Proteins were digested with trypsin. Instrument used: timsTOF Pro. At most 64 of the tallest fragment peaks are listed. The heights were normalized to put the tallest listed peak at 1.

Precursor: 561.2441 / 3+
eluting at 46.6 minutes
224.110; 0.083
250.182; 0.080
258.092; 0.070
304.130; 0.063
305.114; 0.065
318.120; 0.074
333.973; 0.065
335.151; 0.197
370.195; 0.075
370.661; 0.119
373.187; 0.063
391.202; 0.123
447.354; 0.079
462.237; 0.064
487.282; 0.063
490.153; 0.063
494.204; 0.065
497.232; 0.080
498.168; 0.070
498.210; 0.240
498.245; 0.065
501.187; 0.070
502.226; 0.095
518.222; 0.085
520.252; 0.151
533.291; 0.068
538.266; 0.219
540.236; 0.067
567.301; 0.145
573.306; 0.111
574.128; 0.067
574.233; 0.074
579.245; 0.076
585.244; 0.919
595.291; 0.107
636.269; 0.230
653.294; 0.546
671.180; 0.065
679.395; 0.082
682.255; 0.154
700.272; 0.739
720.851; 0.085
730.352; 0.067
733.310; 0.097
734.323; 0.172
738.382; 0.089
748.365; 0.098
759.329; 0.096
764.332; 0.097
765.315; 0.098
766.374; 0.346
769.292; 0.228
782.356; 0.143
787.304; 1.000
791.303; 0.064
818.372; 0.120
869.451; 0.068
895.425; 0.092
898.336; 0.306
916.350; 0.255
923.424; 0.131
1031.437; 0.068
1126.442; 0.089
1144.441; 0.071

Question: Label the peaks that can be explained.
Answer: 787.304 [y6], 585.244 [y4], 700.272 [y5], 653.294 [b5], 766.374 [b6], 898.336 [y7-H2O], 916.350 [y7], 498.210 [y3], 636.269 [b5-NH3], 769.292 [y6-H2O], 538.266 [b4], 335.151 [y2], 682.255 [y5-H2O], 520.252 [b4-H2O], 391.202 [b3], 748.365 [b6-H2O], 895.425 [b7], 738.382 [a6], 1126.442 [y9-H2O], 318.120 [y2-NH3], 1144.441 [y9], 540.236 [b9-H2O++], 373.187 [b3-H2O]

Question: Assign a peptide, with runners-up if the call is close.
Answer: FDKFDLESDSYC(+57.02)R
Match probability: 0.99